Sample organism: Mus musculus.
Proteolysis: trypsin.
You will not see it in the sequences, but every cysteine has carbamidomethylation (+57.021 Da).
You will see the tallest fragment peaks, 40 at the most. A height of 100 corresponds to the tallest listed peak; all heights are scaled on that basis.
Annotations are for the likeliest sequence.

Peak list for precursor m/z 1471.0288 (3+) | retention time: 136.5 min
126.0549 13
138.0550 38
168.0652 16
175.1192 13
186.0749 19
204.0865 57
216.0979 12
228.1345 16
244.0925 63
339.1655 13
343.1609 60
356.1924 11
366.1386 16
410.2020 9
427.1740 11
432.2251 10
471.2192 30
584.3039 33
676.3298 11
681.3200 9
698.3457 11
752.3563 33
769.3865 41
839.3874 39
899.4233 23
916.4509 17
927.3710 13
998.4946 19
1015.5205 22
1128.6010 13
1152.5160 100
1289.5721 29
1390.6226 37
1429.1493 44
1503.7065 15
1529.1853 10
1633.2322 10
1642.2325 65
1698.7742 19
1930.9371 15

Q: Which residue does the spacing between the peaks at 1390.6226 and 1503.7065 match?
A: Delta = 113.0839; match: leucine or isoleucine (L/I) (residue mass 113.0841).

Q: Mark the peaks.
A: {"y1": 175.1192, "a2": 216.0979, "int VQ": 228.1345, "b2": 244.0925, "b3": 343.1609, "int QLN": 356.1924, "int NAFV": 432.2251, "b4": 471.2192, "b5": 584.3039, "y6": 676.3298, "b6-NH3": 681.3200, "b6": 698.3457, "y13 2+": 752.3563, "b7": 769.3865, "y7": 839.3874, "b8-NH3": 899.4233, "b8": 916.4509, "b9-NH3": 998.4946, "b9": 1015.5205, "b10": 1128.6010, "y10": 1152.5160, "y11": 1289.5721, "y12": 1390.6226, "y24 2+": 1429.1493, "y13": 1503.7065, "y26 2+": 1529.1853, "y28-H2O 2+": 1633.2322, "y28 2+": 1642.2325, "y29 2+": 1698.7742, "y16": 1930.9371}

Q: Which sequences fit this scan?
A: NEVQLNAFVLPEAEPGETYTYDWQLITHPTDYSGEVER, confident, 99%

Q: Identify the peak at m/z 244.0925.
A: At m/z 244.0925: b2, corresponding to the first 2 residues (NE), charge 1+.

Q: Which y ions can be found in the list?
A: y1, y6, y7, y10, y11, y12, y13, y16, y24, y26, y28 and y29.

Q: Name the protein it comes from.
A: Dyslexia-associated protein KIAA0319-like protein (Kiaa0319l, Q8K135), residues 323 to 360 (shared; other genes: 1).

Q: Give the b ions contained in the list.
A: b2, b3, b4, b5, b6, b7, b8, b9 and b10.